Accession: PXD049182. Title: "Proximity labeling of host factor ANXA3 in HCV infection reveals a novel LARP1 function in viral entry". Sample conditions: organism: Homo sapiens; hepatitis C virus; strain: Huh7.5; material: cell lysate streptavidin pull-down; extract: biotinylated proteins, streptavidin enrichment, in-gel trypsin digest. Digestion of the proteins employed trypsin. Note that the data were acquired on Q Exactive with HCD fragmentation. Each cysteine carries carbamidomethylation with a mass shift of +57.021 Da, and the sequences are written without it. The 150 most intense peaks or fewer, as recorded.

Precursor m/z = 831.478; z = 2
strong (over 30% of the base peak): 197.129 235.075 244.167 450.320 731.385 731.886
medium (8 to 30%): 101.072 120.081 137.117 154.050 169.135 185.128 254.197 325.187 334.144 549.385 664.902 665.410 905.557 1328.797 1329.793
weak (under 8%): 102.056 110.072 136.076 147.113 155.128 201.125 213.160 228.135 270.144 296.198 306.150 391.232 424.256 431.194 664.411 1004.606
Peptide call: SM[Oxidation]VPVQVQLDVPVVK[Label:13C(6)15N(2)] [0.99]
PTMs: oxidation on M2 and a heavy SILAC label on K15 | Monoisotopic mass: 1660.9313 Da | Share of listed intensity explained: 64% | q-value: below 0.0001 | Protein match: Regulator of chromosome condensation (RCC1, P18754) | Measured neutral mass: 1660.941 Da | Stretches of unproven order: S1-M2, V5-Q6, Q8-L9, P12-V13
Peaks accounted for:
ion	m/z
immonium Q	101.07
y1-H2O	137.12
y1	155.13
int VP-CO	169.14
int VP	197.13
int VQ	228.14
b2	235.08
y2	254.20
b3-CH4SO	270.14
int VPV	296.20
a3	306.15
int PVQ	325.19
b3	334.14
int VPVQ	424.26
b4	431.19
y4	450.32
y5	549.39
y6	664.41
y12^2+	664.90
y12^2+ isotope	665.41
y8	905.56
y9	1004.61
y12	1328.80
y12 isotope	1329.79